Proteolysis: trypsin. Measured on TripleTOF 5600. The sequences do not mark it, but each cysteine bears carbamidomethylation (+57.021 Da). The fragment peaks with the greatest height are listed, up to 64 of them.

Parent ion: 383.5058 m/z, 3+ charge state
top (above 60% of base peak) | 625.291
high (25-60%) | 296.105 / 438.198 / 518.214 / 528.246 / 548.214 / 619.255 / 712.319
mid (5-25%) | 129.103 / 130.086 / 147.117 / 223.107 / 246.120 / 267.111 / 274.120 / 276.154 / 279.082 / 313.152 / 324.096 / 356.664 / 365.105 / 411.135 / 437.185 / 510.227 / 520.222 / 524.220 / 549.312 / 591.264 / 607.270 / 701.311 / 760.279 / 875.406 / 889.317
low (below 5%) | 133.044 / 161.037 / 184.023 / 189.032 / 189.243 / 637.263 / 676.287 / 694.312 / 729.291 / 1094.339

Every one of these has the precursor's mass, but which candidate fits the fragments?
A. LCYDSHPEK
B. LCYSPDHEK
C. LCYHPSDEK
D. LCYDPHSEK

Answer: B
Series b and y, matched ions: 8 for A, 12 for B, 8 for C and 8 for D.

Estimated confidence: 0.99
Identified fragments: 129.103 (y1-H2O); 130.086 (y1-NH3); 133.044 (imm(C(cam))); 267.111 (int HE); 274.120 (b2); 276.154 (y2); 313.152 (y5^2); 356.664 (y6^2); 411.135 (int CYS); 437.185 (b3); 438.198 (y7^2); 510.227 (y4-H2O); 518.214 (y8^2); 524.220 (b4); 528.246 (y4); 625.291 (y5); 694.312 (y6-H2O); 712.319 (y6); 875.406 (y7)